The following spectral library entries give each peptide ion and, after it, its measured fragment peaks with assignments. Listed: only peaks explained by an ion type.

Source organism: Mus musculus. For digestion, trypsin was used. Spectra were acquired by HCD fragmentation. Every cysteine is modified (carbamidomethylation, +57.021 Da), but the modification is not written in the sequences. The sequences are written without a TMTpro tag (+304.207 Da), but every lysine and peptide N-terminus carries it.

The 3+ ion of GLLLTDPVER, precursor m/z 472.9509
-----
1. 169.133, 44 <int PV-28>
2. 175.119, 138 <y(1)>
3. 187.144, 55 <int LT-28>
4. 189.087, 21 <int TD-28>
5. 197.128, 50 <int PV>
6. 215.139, 26 <int LT>
7. 217.082, 33 <int TD>
8. 250.645, 163 <y(4)^2+>
9. 304.162, 41 <y(2)>
10. 312.155, 30 <int DPV>
11. 362.236, 138 <b(1)>
12. 403.230, 68 <y(3)>
13. 406.219, 29 <y(7)-18^2+>
14. 447.325, 101 <a(2)>
15. 466.948, 33 <precursor-18^3+>
16. 475.320, 598 <b(2)>
17. 483.256, 46 <y(4)-17>
18. 500.282, 1000 <y(4)>
19. 560.409, 69 <a(3)>
20. 588.404, 749 <b(3)>
21. 615.310, 120 <y(5)>
22. 701.489, 139 <b(4)>
23. 716.357, 245 <y(6)>
24. 811.431, 108 <y(7)-18>
25. 829.439, 72 <y(7)>
26. 917.563, 23 <b(6)>
-----
P(correct): 0.99

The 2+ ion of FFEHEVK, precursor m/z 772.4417
-----
1. 305.215, 331 <tag ion>
2. 424.289, 204 <a(1)>
3. 451.321, 982 <y(1)>
4. 452.284, 585 <b(1)>
5. 550.389, 593 <y(2)>
6. 599.352, 361 <b(2)>
7. 679.432, 502 <y(3)>
8. 700.400, 120 <a(3)>
9. 728.395, 832 <b(3)>
10. 763.433, 201 <precursor-18^2+>
11. 816.491, 783 <y(4)>
12. 837.458, 229 <a(4)>
13. 865.454, 597 <b(4)>
14. 945.533, 257 <y(5)>
15. 966.502, 201 <a(5)>
16. 994.497, 1000 <b(5)>
17. 1065.570, 116 <a(6)>
18. 1092.603, 520 <y(6)>
19. 1093.558, 687 <b(6)>
-----
P(correct): 0.99